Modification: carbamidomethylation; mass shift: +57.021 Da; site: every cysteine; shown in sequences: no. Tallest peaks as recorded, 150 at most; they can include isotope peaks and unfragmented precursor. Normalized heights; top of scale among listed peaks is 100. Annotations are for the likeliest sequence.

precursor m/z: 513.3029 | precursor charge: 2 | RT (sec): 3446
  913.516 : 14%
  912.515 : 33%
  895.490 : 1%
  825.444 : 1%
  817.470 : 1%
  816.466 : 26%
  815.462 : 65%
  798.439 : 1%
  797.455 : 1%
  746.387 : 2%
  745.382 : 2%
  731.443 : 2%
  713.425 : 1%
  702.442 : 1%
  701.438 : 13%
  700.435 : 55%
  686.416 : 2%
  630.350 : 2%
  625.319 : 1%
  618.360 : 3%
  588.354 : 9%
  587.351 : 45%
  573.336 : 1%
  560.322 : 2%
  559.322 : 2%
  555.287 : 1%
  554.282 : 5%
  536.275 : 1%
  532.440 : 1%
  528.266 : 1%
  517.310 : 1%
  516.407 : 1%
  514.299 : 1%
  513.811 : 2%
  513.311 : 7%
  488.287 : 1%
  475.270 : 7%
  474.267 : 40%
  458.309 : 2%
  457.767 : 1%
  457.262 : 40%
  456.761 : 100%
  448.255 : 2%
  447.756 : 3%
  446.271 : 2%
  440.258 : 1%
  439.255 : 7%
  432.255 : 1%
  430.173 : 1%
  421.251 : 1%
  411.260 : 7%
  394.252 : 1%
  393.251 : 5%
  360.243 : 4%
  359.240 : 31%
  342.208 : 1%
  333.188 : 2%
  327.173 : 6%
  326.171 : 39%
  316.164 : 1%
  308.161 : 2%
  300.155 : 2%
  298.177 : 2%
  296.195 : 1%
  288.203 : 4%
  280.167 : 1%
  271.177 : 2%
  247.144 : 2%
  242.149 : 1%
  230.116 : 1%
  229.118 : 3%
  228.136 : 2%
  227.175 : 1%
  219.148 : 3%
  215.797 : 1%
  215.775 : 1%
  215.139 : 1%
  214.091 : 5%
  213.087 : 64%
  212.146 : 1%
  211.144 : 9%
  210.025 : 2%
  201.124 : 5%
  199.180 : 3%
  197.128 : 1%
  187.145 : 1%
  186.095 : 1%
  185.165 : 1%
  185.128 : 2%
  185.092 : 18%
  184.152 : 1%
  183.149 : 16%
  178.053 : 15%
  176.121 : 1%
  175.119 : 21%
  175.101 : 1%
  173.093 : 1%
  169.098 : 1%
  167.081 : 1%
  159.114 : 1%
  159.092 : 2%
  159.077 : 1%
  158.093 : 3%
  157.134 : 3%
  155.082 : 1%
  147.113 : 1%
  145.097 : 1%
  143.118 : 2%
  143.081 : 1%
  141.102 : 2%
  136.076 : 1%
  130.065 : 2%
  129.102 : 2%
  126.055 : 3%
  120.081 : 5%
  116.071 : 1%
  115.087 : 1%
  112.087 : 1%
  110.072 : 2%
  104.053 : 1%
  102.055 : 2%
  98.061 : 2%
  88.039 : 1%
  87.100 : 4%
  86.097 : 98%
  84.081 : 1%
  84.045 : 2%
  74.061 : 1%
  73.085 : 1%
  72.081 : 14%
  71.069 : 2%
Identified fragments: 175.119 = y1, 288.203 = y2, 359.240 = y3, 474.267 = y4, 587.351 = y5, 700.435 = y6, 815.462 = y7, 912.515 = y8, 456.761 = y8++, 211.144 = b2, 326.171 = b3, 439.255 = b4, 158.093 = y1-NH3, 271.177 = y2-NH3, 797.455 = y7-H2O, 798.439 = y7-NH3, 895.490 = y8-NH3, 447.756 = y8-H2O++, 308.161 = b3-H2O, 183.149 = a2, 298.177 = a3, 411.260 = a4, 157.134 = int AL-CO, 185.092 = int PD-CO, 185.128 = int AL, 199.180 = int LL-CO, 201.124 = int DL-CO, 213.087 = int PD, 227.175 = int LL, 229.118 = int DL, 300.155 = int LDA, 554.282 = int PDLLD, 625.319 = int PDLLDA, 86.097 = imm L/I, 88.039 = imm D, 112.087 = imm R-NH3, 87.100 = imm L/I isotope, 176.121 = y1 isotope, 184.152 = a2 isotope, 186.095 = int PD-CO isotope, 212.146 = b2 isotope, 214.091 = int PD isotope, 327.173 = b3 isotope, 360.243 = y3 isotope, 440.258 = b4 isotope, 448.255 = y8-H2O++ isotope, 457.262 = y8++ isotope, 457.767 = y8++ 2nd isotope, 475.270 = y4 isotope, 555.287 = int PDLLD isotope, 588.354 = y5 isotope, 701.438 = y6 isotope, 702.442 = y6 2nd isotope, 816.466 = y7 isotope, 817.470 = y7 2nd isotope, 913.516 = y8 isotope
Best match: IPDLLDALR - 70%; else LPDLLDALR - 30%

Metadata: The sample comes from Frankia alni ACN14a. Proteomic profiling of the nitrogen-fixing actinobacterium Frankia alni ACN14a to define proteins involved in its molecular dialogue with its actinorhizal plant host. Experimental condition: strain: ACN14a. Proteolysis: trypsin. Spectrometer: Q Exactive.